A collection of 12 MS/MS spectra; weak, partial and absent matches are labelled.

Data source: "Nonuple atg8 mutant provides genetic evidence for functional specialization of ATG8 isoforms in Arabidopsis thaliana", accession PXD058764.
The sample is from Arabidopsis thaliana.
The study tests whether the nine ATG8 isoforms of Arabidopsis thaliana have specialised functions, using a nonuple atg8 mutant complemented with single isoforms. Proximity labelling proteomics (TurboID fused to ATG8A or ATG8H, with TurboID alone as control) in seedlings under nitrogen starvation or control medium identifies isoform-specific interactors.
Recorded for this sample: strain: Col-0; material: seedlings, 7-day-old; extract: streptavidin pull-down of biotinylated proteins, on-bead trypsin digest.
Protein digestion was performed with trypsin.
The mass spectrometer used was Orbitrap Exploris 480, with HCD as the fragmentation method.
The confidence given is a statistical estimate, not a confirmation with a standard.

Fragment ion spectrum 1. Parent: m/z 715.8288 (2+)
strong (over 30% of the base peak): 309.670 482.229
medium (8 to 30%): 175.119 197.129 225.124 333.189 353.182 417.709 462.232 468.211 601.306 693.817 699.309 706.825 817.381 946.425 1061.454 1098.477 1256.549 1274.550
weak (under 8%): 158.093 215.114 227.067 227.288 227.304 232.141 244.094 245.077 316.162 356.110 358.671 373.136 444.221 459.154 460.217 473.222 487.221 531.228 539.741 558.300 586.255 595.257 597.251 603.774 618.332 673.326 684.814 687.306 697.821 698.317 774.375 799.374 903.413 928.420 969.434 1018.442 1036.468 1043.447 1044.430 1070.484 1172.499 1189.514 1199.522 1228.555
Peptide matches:
#1 (pyro)-EIQDETDRETGR [75%]
Fragment assignments:
158.09,y1-NH3
175.12,y1
197.13,a2
215.11,y2-NH3
225.12,b2
227.07,DE-H2O internal
232.14,y2
244.09,QD internal
245.08,DE internal
316.16,y3-NH3
333.19,y3
353.18,b3
358.67,y6-NH3++
373.14,QDE internal
417.71,y7++
444.22,y4-H2O
462.23,y4
468.21,b4
473.22,y8-H2O++
482.23,y8++
531.23,y9-NH3++
539.74,y9++
595.26,y10-NH3++
597.25,b5
601.31,y5-NH3
603.77,y10++
618.33,y5
706.83,precursor-H2O++
817.38,y7-NH3
946.43,y8-NH3
969.43,b8
1061.45,y9-NH3
1070.48,a9
1098.48,b9
1189.51,y10-NH3
1199.52,b10
1228.56,a11
1256.55,b11

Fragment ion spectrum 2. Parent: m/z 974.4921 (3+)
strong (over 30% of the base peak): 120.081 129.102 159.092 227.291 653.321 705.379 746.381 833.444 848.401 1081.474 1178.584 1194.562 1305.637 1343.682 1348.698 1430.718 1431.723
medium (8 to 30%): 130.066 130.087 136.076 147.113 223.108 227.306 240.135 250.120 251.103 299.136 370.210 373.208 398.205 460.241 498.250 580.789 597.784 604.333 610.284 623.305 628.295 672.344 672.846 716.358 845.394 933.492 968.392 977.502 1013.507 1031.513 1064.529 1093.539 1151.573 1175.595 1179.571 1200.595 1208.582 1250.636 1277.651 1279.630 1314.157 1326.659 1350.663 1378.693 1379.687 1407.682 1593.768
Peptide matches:
#1 SYVEKPN(deam)C(mmts)IILAISPANQDIATSDAIK [85%]
Fragment assignments:
129.10,y1-H2O
130.09,y1-NH3
136.08,immonium Y
147.11,y1
223.11,a2
251.10,b2
373.21,IATS internal
597.78,b10++
672.34,y13++
672.85,y13++ M+1
705.38,y7
746.38,b13++
933.49,y9
968.39,b8
1081.47,b9
1175.60,y11
1194.56,b10
1277.65,y24-H2O++
1326.66,y13-NH3
1343.68,y13
1378.69,b12
1379.69,b26-NH3++
1430.72,y14
1431.72,y14 M+1

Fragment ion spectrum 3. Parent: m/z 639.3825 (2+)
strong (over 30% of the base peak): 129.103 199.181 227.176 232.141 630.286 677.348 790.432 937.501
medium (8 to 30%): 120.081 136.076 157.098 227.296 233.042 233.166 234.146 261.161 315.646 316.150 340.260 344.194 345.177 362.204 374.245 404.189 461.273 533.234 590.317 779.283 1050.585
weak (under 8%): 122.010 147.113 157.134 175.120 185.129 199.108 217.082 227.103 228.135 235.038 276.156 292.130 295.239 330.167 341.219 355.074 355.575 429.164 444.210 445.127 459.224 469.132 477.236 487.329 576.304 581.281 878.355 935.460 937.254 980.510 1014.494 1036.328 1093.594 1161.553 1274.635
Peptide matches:
#1 LLIFLSEVQSK at M+1 [99%]
Fragment assignments:
120.08,immonium F
129.10,y1-H2O
147.11,y1
199.18,a2
217.08,SE internal
227.18,b2
228.14,VQ internal
233.17,IF-CO internal
234.15,y2
261.16,IF internal
316.15,SEV internal
330.17,LSE internal
340.26,b3
344.19,y3-H2O
345.18,y3-NH3
362.20,y3
374.25,LIF internal
444.21,SEVQ internal
461.27,y4
477.24,FLSE internal
487.33,b4
590.32,y5
677.35,y6
790.43,y7
937.50,y8
1050.59,y9

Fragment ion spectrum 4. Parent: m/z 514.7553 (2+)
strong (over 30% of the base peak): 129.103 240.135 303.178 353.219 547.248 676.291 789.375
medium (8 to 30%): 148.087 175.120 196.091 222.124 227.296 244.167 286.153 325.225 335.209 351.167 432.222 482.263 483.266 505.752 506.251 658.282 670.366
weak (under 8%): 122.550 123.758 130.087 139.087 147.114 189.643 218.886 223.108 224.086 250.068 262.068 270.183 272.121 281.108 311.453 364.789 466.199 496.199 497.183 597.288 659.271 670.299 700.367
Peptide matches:
#1 (pyro)-EKLEDEQR [75%]
Fragment assignments:
175.12,y1
222.12,b2-H2O
223.11,b2-NH3
240.14,b2
286.15,y2-NH3
303.18,y2
325.23,a3
335.21,b3-H2O
353.22,b3
432.22,y3
482.26,b4
505.75,precursor-H2O++
547.25,y4
597.29,b5
658.28,y5-H2O
659.27,y5-NH3
676.29,y5
789.38,y6

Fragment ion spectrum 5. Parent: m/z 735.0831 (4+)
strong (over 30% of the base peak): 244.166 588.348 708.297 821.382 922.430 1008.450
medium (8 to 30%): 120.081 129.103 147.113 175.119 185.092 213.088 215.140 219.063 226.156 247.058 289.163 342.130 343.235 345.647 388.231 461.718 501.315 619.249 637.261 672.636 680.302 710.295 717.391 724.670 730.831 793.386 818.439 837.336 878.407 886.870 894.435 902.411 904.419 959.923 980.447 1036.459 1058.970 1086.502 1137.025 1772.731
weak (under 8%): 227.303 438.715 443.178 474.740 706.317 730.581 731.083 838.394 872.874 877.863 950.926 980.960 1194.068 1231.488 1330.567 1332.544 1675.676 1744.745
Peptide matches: unidentified

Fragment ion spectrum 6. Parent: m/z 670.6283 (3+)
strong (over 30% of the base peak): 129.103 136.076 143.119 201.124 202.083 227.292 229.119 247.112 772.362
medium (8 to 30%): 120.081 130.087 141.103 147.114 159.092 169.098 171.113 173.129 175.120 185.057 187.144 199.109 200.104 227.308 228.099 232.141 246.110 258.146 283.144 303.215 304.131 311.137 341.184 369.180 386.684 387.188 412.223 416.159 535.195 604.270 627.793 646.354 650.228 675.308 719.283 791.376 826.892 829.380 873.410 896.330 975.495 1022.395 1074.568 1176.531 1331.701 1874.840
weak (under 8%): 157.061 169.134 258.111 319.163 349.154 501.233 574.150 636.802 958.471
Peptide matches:
#1 SNFDSWPSGSATPANEEGR at M+1 [99%]
Fragment assignments:
120.08,immonium F
159.09,immonium W
175.12,y1
185.06,b2-NH3
202.08,b2
232.14,y2
341.18,ATPA internal
349.15,b3
386.68,y7++
387.19,y7++ M+1
501.23,PSGSAT internal
604.27,y5
627.79,y13-H2O++
636.80,y13++
675.31,y6
719.28,b6-H2O
772.36,y7
873.41,y8

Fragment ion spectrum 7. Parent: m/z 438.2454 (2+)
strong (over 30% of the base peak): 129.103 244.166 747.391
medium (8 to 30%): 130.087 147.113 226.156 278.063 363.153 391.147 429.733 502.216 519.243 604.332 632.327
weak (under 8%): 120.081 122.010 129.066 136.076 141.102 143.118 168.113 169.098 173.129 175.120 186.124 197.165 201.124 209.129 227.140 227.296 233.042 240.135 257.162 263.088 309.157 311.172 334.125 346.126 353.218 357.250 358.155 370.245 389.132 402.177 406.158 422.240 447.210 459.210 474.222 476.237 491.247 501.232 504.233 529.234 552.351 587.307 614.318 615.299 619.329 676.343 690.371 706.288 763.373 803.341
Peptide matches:
#1 KGAC(mmts)LLPK [99%]
Fragment assignments:
129.07,GA internal
129.10,y1-H2O
130.09,y1-NH3
147.11,y1
168.11,b2-H2O
169.10,b2-NH3
186.12,b2
226.16,y2-H2O
227.14,y2-NH3
240.14,b3-NH3
244.17,y2
257.16,b3
263.09,C(mmts)L internal
278.06,GAC(mmts) internal
334.13,AC(mmts)L internal
357.25,y3
389.13,b4-NH3
391.15,GAC(mmts)L internal
406.16,b4
429.73,precursor-NH3++
447.21,AC(mmts)LL internal
491.25,a5
501.23,b5-H2O
502.22,b5-NH3
519.24,b5
604.33,a6
614.32,b6-H2O
615.30,b6-NH3
619.33,y5
632.33,b6
690.37,y6
747.39,y7

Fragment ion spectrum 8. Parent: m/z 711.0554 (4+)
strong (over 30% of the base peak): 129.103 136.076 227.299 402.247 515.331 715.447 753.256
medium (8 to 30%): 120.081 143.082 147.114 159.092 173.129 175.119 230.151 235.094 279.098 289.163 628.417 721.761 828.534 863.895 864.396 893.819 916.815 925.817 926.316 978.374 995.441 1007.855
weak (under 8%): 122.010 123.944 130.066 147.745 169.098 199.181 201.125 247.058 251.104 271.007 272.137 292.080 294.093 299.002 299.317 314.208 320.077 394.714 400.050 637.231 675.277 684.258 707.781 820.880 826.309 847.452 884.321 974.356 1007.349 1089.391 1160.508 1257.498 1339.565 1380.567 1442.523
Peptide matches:
#1 C(mmts)C(mmts)TKPESERMPC(triox)TEDYLSLILNR [75%]
Fragment assignments:
122.01,a1
136.08,immonium Y
173.13,LS-CO internal
175.12,y1
201.13,LS internal
230.15,TK internal
251.10,DY-CO internal
271.01,a2
272.14,y2-NH3
279.10,DY internal
289.16,y2
299.00,b2
314.21,LSL internal
400.05,b3
402.25,y3
515.33,y4
628.42,y5
715.45,y6
753.26,b12++
828.53,y7
916.82,b15-H2O++
925.82,b15++
926.32,b15++ M+1
1007.35,b16++
1007.86,b16++ M+1

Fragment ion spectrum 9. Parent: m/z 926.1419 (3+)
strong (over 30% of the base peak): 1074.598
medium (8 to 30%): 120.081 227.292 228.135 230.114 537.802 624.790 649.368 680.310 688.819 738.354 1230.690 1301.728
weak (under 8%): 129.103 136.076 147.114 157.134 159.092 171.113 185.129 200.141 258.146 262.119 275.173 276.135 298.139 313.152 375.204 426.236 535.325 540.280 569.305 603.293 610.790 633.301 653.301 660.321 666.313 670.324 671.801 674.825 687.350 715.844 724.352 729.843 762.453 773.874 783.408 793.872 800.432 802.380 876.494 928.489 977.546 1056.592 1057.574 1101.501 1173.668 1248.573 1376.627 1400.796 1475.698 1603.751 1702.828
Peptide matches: unknown

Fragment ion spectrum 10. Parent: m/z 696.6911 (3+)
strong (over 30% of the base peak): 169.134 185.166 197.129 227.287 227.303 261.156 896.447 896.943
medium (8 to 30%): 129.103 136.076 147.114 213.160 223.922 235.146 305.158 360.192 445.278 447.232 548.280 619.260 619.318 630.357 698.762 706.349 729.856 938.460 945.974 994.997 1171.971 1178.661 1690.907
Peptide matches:
#1 VPVYGIC(mmts)MGHQLLGQALGGK at M+1 [90%]
Fragment assignments:
129.10,y1-H2O
136.08,immonium Y
147.11,y1
169.13,a2
197.13,b2
261.16,y3
360.19,PVY internal
445.28,y5
630.36,y7
729.86,y14++
896.45,y17++
896.94,y17++ M+1
945.97,y18++
1178.66,y12

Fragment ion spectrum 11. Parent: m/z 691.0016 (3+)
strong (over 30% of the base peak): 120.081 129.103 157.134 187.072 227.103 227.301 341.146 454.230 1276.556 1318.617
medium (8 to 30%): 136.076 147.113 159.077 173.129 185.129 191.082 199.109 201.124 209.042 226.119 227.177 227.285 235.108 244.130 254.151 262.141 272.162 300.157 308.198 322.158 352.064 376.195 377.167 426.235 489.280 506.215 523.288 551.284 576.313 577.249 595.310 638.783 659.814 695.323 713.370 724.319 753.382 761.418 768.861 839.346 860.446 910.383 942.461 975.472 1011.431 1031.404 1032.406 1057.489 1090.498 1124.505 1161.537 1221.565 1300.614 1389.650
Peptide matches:
#1 DAIPENLPPLTADFAEDKD [99%]
Fragment assignments:
120.08,immonium F
159.08,a2
187.07,b2
244.13,y2-H2O
262.14,y2
272.16,a3
300.16,b3
308.20,LPP internal
341.15,PEN internal
377.17,y3
454.23,IPEN internal
506.22,y4
551.28,PENLP internal
577.25,y5
595.31,PPLTAD internal
659.81,y12++
724.32,y6
753.38,b7
839.35,y7
910.38,y8
1011.43,y9
1124.51,y10
1221.57,y11
1300.61,y12-H2O
1318.62,y12

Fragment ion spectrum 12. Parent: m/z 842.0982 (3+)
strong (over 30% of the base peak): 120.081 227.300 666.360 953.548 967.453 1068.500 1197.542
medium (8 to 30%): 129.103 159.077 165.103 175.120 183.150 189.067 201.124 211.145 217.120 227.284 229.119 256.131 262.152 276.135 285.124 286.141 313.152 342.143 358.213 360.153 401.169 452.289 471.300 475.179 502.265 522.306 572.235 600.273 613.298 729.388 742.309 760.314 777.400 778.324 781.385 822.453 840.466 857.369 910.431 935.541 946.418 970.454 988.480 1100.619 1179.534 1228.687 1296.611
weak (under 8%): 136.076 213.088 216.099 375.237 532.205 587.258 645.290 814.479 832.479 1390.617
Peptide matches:
#1 PLIGAPFGSLFQVETGEDGSFLSR [99%]
Fragment assignments:
120.08,immonium F
159.08,TG internal
175.12,y1
183.15,a2
201.12,SL internal
211.15,b2
229.12,VE internal
262.15,y2
276.14,FQ internal
358.21,y3-NH3
375.24,y3
452.29,b5
502.27,PFGSL internal
522.31,y4
666.36,y6
781.39,y7
822.45,b9-H2O
840.47,b9
910.43,y8
935.54,b10-H2O
953.55,b10
967.45,y9
988.48,y18++
1068.50,y10
1100.62,b11
1179.53,y11-H2O
1197.54,y11
1228.69,b12
1296.61,y12